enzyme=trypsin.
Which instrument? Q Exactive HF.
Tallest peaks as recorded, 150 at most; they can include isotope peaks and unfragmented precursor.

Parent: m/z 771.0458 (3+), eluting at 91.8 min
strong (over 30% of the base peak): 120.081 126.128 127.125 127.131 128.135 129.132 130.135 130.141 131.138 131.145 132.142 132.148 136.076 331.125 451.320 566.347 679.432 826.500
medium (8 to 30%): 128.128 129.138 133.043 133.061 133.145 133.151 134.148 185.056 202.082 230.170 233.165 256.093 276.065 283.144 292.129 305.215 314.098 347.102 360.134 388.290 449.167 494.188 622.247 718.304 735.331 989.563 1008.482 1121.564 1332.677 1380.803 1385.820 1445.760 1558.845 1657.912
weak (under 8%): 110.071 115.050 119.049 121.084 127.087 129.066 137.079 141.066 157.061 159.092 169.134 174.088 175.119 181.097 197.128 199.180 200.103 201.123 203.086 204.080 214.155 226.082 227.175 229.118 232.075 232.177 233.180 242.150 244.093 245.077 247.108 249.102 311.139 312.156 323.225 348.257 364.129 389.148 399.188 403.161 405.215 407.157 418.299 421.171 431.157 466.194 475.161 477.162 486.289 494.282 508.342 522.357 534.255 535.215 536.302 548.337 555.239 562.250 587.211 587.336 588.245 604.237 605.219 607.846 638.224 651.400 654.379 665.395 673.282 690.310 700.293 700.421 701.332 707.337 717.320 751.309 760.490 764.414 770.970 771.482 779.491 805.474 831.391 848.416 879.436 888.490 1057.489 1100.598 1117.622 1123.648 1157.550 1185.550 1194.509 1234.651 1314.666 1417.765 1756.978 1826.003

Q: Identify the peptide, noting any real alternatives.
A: SNEYQLIDC(+57.02)AQYFLDK(+304.21)
Confidence: 99%

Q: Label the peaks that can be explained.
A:
- 451.320: y1
- 566.347: y2
- 679.432: y3
- 826.500: y4
- 989.563: y5
- 1117.622: y6
- 202.082: b2
- 331.125: b3
- 494.188: b4
- 622.247: b5
- 735.331: b6
- 848.416: b7
- 1194.509: b10
- 548.337: y2-H2O
- 1100.598: y6-NH3
- 185.056: b2-NH3
- 314.098: b3-NH3
- 477.162: b4-NH3
- 604.237: b5-H2O
- 605.219: b5-NH3
- 717.320: b6-H2O
- 718.304: b6-NH3
- 831.391: b7-NH3
- 174.088: a2
- 466.194: a4
- 707.337: a6
- 199.180: internal LI-CO
- 200.103: internal AQ
- 201.123: internal ID-CO
- 204.080: internal C(+57.02)A-CO
- 214.155: internal QL-CO
- 226.082: internal NE-H2O
- 227.175: internal LI
- 229.118: internal ID
- 232.075: internal C(+57.02)A
- 242.150: internal QL
- 244.093: internal NE
- 276.065: internal DC(+57.02)
- 283.144: internal YF-CO
- 292.129: internal YQ
- 311.139: internal YF
- 347.102: internal DC(+57.02)A
- 360.134: internal C(+57.02)AQ
- 389.148: internal IDC(+57.02)
- 403.161: internal EYQ-H2O
- 405.215: internal YQL
- 407.157: internal NEY
- 421.171: internal EYQ
- 475.161: internal DC(+57.02)AQ
- 534.255: internal EYQL
- 535.215: internal NEYQ
- 120.081: immonium F
- 133.043: immonium C(cam)
- 136.076: immonium Y
- 305.215: tag ion
- 126.128: reporter
- 127.125: reporter
- 127.131: reporter
- 128.128: reporter
- 128.135: reporter
- 129.132: reporter
- 129.138: reporter
- 130.135: reporter
- 130.141: reporter
- 131.138: reporter
- 131.145: reporter
- 132.142: reporter
- 132.148: reporter
- 133.145: reporter
- 133.151: reporter
- 134.148: reporter
- 121.084: immonium F M+1
- 137.079: immonium Y M+1
- 203.086: b2 M+1

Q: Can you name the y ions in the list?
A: y1, y2, y3, y4, y5 and y6.

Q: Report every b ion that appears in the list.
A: b2, b3, b4, b5, b6, b7 and b10.

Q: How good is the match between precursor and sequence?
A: The m/z calculates to 771.0460, so the error is -0.3 ppm.